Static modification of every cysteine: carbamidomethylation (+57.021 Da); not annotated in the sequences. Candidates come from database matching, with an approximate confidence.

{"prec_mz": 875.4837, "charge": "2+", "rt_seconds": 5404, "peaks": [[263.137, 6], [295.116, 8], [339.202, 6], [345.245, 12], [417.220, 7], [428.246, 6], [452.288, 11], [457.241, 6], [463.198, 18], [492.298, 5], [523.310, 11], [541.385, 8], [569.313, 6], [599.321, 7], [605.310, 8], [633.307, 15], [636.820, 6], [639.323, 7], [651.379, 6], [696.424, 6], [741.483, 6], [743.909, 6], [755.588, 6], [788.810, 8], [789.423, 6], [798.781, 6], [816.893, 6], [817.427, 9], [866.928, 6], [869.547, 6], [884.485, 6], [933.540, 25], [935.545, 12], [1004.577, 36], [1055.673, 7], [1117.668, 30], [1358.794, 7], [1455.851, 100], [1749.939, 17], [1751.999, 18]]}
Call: FM[Oxidation]PAGLIAGASLLM[Oxidation]VVK
Probability: 90%
Mods: oxidation on M2 and oxidation on M14 | Calculated monoisotopic mass: 1748.9569 Da | Mass error: -2.3 ppm | Share of listed intensity explained: 61% | Backbone bonds with an ion: 7 of 16 | Taxon: Bos taurus | Neutral mass: 1748.953 Da | Order not shown by the fragments: F1-M2, G5-L6, G9-M14, V15-K17
Annotated peaks:
ion	m/z
y_15	1455.851
y_10	1004.577
y_11	1117.668
y_9	933.540
b_4	463.198
b_6	633.307
y_3	345.245
int. PAGLI	452.288
b_8	817.427
b_2	295.116
a_6	605.310
y_14	1358.794
y_9-CH4SO	869.547
int. PAGL	339.202
y_7-CH4SO	741.483

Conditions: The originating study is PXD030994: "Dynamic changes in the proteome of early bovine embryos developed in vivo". Species: Bos taurus. The sample: strain: Holstein (donor dams); material: pooled embryos; setting: developed in vivo; time: blastocyst. Protein cleavage by trypsin. Instrument used: timsTOF Pro.